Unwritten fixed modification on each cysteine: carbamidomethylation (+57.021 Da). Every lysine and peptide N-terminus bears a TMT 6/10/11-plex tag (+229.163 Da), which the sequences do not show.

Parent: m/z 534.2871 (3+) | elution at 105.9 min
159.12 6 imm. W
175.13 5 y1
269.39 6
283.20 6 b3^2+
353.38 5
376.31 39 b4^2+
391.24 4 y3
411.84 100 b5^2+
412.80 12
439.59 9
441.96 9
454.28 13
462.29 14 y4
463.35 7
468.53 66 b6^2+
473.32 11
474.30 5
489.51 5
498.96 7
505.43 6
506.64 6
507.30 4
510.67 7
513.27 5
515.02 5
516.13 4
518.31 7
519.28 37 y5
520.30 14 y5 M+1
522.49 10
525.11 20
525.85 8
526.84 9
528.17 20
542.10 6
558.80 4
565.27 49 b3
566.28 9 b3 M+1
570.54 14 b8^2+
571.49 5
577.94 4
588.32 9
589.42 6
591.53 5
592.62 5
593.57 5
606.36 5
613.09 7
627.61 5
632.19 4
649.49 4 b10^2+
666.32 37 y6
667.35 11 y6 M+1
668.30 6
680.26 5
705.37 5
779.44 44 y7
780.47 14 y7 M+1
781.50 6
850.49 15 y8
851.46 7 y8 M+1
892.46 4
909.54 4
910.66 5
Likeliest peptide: TPHWALFGASER
Match probability: 99%
Theoretical neutral mass: 1599.8361 Da; Bonds covered: 9 of 11; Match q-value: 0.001; Organism: Homo sapiens; Order not fixed by the main ion series: T1-H3

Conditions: The specimen is from Homo sapiens. Digestion: trypsin. Instrument used: Orbitrap Fusion. Fragmentation used: CID. Fragments were measured at unit resolution, so match them within 0.5 m/z.